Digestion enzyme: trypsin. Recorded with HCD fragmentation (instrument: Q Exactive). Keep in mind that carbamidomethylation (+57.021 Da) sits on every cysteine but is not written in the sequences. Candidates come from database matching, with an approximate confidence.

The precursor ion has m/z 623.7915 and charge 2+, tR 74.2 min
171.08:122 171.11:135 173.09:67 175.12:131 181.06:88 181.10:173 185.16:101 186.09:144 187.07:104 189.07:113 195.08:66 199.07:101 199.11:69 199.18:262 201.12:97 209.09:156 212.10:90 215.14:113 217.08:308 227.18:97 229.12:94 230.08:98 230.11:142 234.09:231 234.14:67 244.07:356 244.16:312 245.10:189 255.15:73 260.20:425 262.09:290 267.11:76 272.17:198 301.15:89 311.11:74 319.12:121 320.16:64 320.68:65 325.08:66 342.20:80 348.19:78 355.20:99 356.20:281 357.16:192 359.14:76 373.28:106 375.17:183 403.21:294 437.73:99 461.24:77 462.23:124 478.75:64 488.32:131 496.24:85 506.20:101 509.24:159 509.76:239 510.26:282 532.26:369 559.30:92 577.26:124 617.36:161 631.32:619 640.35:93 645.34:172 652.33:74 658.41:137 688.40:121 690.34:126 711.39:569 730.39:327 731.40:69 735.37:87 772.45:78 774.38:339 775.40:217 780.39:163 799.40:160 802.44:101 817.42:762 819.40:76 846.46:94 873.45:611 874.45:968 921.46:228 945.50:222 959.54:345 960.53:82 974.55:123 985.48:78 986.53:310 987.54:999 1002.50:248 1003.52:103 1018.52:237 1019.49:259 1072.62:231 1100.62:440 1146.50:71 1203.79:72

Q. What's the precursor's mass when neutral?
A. With 1.00728 as the proton mass, (m/z − 1.00728) × 2 = 1245.568 Da.

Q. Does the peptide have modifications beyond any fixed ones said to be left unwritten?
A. No modification to report.

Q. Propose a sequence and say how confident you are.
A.
  DEGQSVVEMPR [confident]

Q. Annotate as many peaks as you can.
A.
y1: 175.12
y2: 272.17
y3: 403.21
y4: 532.26
y5: 631.32
y6: 730.39
y7: 817.42
y9: 1002.50
y2-NH3: 255.15
a2: 217.08

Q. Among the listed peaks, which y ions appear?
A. y1, y2, y3, y4, y5, y6, y7 and y9.

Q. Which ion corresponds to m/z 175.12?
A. It is y1 at m/z 175.12: the last residue (R), charge 1+.

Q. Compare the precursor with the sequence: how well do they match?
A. The m/z calculates to 623.7903, so the error is +2.0 ppm.